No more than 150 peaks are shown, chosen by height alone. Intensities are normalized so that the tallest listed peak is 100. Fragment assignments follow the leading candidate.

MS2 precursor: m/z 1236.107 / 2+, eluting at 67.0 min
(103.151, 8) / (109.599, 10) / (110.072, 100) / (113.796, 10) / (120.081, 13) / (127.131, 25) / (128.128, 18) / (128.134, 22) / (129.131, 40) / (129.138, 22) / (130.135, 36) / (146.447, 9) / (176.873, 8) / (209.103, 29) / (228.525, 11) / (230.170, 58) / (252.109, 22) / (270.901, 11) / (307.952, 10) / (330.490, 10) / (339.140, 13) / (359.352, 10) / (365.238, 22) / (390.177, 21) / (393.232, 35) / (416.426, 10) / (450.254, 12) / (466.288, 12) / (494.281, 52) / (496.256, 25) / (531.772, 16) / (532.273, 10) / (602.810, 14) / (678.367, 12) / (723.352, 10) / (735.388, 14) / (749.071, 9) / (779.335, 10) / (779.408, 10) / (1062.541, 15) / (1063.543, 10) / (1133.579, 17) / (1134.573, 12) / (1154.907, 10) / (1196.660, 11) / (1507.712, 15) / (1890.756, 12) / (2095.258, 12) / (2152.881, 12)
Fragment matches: 390.177 y_3 +HAY, 393.232 b_1 +[+229.1629]-Y, 494.281 b_2 +T, 678.367 b_4 +PS, 735.388 b_5 +G, 1062.541 b_9, 1133.579 b_10 +A, 1507.712 b_14, 365.238 a_1, 466.288 a_2, 209.103 HA internal, 252.109 NH internal, 339.140 SNH internal, 110.072 immonium H, 120.081 immonium F, 230.170 cleaved tag, 127.131 reporter, 128.128 reporter, 128.134 reporter, 129.131 reporter, 129.138 reporter, 130.135 reporter, 1063.543 b_9 13C, 1134.573 b_10 13C
Likeliest peptide: [+229.1629]-YTPSGQAGAAASESLFISNHAY [0.90]
Formula: C107[13C]4H164N27[15N]O36 | Matched intensity: 69% | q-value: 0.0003 | Protein match: Fructose-bisphosphate aldolase A (ALDOA, P00883) | Residues: 343-364 | Protein's organism: Oryctolagus cuniculus

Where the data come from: Organism(s): Oryctolagus cuniculus. Sample details: strain: New Zealand White; material: left ventricular myocardium; tmt channels: daunorubicin-treated and saline control, 3 animals each. Cleaved with trypsin. Spectra were acquired by HCD fragmentation; the instrument was Q Exactive.